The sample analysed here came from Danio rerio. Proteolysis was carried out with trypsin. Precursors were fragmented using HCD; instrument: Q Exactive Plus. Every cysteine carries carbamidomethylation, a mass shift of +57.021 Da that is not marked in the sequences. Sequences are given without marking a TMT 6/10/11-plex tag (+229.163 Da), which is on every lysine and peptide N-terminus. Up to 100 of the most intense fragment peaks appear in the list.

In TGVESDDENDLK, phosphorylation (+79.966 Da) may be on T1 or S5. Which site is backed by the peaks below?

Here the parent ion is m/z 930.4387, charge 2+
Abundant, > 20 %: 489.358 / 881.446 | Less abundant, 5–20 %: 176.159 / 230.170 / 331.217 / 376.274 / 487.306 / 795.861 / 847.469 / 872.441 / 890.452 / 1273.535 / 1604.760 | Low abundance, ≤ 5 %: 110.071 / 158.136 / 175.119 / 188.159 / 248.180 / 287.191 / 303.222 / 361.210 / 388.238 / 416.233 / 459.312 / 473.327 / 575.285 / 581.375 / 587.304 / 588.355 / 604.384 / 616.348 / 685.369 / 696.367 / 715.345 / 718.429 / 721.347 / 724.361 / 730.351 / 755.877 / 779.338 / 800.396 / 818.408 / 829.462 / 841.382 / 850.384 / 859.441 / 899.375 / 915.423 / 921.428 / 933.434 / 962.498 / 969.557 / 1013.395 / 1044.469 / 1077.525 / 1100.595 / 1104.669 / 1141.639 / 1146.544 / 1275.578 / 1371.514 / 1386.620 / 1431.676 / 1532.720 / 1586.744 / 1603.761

So it is S5: TGVES(ph)DDENDLK. Placement on S5 fits b1 at 331.217, b3 at 487.306 and b4 at 616.348; placement on T1 does not.

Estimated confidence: 99%
Assignments: 230.17: whole tag, 303.22: a1, 331.22: b1, 376.27: y1, 388.24: b2, 459.31: a3, 487.31: b3, 489.36: y2, 588.36: a4, 604.38: y3, 616.35: b4, 685.37: b5-H3PO4, 718.43: y4, 800.40: b6-H3PO4, 829.46: y5-H2O, 847.47: y5, 881.45: precursor-H3PO4^2, 915.42: b7-H3PO4, 921.43: precursor-H2O^2, 962.50: y6, 1013.40: b7, 1044.47: b8-H3PO4, 1077.53: y7, 1146.54: y8-H3PO4, 1273.54: b10-H3PO4, 1275.58: y9-H3PO4, 1371.51: b10, 1386.62: b11-H3PO4, 1431.68: y11-H3PO4